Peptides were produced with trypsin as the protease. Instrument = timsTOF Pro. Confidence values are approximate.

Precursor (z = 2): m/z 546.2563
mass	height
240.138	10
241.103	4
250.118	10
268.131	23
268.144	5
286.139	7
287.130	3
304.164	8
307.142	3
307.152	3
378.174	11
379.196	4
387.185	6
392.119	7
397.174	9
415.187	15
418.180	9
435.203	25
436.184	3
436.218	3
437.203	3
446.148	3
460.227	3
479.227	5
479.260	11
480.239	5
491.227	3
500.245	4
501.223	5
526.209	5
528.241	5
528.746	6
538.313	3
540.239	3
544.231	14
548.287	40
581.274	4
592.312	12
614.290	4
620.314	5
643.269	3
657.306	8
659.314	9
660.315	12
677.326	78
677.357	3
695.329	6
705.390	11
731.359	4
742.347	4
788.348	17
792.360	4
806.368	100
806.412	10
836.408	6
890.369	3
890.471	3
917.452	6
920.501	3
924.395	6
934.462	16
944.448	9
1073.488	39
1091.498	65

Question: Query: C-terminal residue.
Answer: R = arginine.

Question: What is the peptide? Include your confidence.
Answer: (fo)-EKEELMER
Reliability: 0.85
Alternative assignments: none

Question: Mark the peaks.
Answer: 268.131 [b2-H2O]; 286.139 [b2]; 287.130 [y2-NH3]; 304.164 [y2]; 387.185 [a3]; 397.174 [b3-H2O]; 415.187 [b3]; 418.180 [y3-NH3]; 435.203 [y3]; 526.209 [b4-H2O]; 544.231 [b4]; 548.287 [y4]; 657.306 [b5]; 659.314 [y5-H2O]; 660.315 [y5-NH3]; 677.326 [y5]; 788.348 [b6]; 806.368 [y6]; 917.452 [y7-NH3]; 934.462 [y7]; 1091.498 [p]